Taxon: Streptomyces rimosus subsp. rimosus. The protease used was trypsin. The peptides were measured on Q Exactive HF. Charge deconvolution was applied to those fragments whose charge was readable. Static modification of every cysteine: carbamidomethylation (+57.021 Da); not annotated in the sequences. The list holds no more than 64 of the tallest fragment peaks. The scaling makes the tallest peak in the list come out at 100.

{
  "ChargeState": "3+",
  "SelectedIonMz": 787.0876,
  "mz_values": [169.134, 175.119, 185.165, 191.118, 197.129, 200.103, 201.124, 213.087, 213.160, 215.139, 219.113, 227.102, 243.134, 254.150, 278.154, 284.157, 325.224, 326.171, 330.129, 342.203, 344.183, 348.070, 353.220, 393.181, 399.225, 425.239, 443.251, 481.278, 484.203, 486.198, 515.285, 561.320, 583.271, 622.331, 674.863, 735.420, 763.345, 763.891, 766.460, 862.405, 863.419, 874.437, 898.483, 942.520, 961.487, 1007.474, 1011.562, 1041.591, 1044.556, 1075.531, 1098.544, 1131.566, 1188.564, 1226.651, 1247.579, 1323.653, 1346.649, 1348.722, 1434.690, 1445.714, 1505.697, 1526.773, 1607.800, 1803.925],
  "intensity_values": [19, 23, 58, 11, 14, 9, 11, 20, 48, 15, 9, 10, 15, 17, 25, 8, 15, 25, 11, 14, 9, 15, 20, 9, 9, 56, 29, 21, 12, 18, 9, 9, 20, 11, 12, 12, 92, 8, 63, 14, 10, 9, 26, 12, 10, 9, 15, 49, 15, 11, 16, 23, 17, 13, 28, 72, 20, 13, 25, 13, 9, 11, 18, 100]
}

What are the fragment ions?
169.134 is internal PV-28, 185.165 is a(2), 197.129 is internal PV, 213.160 is b(2), 215.139 is internal TI, 243.134 is internal IE, 254.150 is internal PVG, 278.154 is y(2), 326.171 is internal IET-18, 342.203 is b(3), 344.183 is internal IET, 353.220 is internal PVGV, 393.181 is y(3), 425.239 is b(4)-18, 443.251 is b(4), 481.278 is internal PVGVQ, 486.198 is internal PSWD, 561.320 is internal PQHVV, 763.345 is y(6), 961.487 is y(8), 1098.544 is y(9), 1323.653 is y(11), 1434.690 is y(12)-17, 1607.800 is y(14), 1803.925 is y(16)

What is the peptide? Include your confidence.
VIETIPVGVQPQHVVPSWDMK, probability 0.99

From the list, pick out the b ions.
b2, b3 and b4.

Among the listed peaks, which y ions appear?
y2, y3, y6, y8, y9, y11, y14 and y16.

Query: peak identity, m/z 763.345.
It is y(6) at m/z 763.345: the last 6 residues (PSWDMK), charge 1+.